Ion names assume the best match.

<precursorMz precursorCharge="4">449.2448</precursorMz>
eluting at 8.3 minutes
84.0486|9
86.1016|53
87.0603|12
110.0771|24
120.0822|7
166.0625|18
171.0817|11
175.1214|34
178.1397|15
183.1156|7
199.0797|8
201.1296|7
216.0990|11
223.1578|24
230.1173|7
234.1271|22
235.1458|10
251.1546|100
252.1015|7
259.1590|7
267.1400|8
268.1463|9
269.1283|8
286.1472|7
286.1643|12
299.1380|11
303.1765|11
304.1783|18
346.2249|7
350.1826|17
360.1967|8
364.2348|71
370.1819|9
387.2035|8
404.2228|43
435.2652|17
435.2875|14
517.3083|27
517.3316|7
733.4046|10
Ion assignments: y1+ +R 175.1214 | y2+ +Q 303.1765 | y3+ +T 404.2228 | y4+ +I 517.3083 | y4++ 259.1590 | b2+ +IH 251.1546 | b3+ +I 364.2348 | b4+ +A 435.2652 | b7+ +PSN 733.4046 | y2-NH3+ 286.1472 | y3-NH3+ 387.2035 | b3-H2O+ 346.2249 | a2+ 223.1578 | int(TN) 216.0990 | int(TQ) 230.1173 | int(PSN) 299.1380
Matches: {"IHIAPSNITNTDITQR": 0.99}
Modifications: none | Formula: C76H128N24O26 | Intensity explained: 55% | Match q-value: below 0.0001 | Source protein: DEAD-box ATP-dependent RNA helicase RhpA (rhpA, O25029) | Location: 220-235 | Order not fixed by the main ion series: I1-H2, P5-N7, I8-D12

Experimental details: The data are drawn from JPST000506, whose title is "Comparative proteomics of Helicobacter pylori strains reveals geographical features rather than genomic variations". Conditions of this sample: organism: Helicobacter pylori. The proteins underwent trypsin digestion.